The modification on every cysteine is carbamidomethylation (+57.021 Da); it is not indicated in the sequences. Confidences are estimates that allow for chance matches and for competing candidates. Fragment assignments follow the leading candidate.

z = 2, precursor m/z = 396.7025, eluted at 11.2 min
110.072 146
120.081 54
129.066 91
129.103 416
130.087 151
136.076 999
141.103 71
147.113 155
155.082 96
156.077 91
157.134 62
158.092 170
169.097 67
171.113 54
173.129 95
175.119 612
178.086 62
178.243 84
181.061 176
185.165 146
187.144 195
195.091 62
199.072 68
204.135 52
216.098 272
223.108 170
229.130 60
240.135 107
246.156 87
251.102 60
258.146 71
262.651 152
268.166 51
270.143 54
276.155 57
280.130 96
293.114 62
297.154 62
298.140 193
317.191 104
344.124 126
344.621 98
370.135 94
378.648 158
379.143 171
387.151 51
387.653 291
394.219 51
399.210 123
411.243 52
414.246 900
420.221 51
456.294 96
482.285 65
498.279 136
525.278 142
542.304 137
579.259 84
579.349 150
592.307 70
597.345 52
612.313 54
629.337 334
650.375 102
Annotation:
- 136.076: imm. Y
- 141.103: internal PA-CO
- 158.092: y1-NH3+
- 169.097: internal PA
- 175.119: y1+
- 216.098: internal SQ
- 223.108: a2+
- 229.130: y2-NH3+
- 240.135: internal PAA
- 246.156: y2+
- 251.102: b2+
- 297.154: internal QPA
- 317.191: y3+
- 414.246: y4+
- 525.278: y5-NH3+
- 542.304: y5+
- 612.313: y6-NH3+
- 629.337: y6+
Candidates:
1) YSQPAAR: 0.99
Mods: none | Formula: C34H53N11O11 | Theoretical neutral mass: 791.3926 Da | Explained intensity: 47% | Bonds covered: 6 of 6 | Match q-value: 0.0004
Likely also present: KAGYTAVVSHR [z=3] - y3+ 399.210, b4+ 420.221, y4+ 498.279, b6+ 592.307, y5+ 597.345

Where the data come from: Sample source (organism): Moorella thermoacetica ATCC 39073. Conditions of this sample: strain: ATCC 39073. Protease: trypsin. The instrument was Orbitrap Fusion Lumos, and the fragmentation method was HCD.